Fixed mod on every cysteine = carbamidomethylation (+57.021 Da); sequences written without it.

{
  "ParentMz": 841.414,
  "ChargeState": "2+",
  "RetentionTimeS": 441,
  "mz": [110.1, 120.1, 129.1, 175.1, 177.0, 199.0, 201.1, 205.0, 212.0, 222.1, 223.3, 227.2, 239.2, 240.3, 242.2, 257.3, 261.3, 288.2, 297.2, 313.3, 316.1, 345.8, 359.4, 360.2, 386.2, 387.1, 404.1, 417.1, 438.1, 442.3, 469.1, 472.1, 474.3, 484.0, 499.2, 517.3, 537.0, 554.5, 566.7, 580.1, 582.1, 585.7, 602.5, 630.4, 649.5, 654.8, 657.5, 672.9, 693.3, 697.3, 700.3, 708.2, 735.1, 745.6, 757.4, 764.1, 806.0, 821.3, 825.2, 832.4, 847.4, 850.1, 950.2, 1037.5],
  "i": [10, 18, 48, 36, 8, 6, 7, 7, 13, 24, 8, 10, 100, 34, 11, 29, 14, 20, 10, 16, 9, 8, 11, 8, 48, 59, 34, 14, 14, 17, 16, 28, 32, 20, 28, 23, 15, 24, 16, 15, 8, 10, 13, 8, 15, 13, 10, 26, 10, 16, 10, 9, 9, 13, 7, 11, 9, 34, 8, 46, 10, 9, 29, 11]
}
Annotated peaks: {"120.1": "F immonium", "175.1": "y1", "239.2": "b2-H2O", "386.2": "b3-H2O", "404.1": "b3", "474.3": "y4", "499.2": "b4-H2O", "517.3": "b4", "821.3": "y7", "832.4": "parent-H2O 2+", "1037.5": "y9"}
Potential peptides:
#1 QKFIQSEMSEAVER (99%)
Elemental formula: C71H116N20O25S | Monoisotopic mass: 1680.8141 Da | Bonds covered: 6 of 13 | Neutral mass: 1680.813 Da

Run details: The data also support Vero E6 genome annotation and spectral libraries for DIA and PRM assays of viral proteins. Cleaved with trypsin. Spectrometer: Orbitrap Fusion Lumos. Fragments were measured at unit resolution, so match them within 0.5 m/z.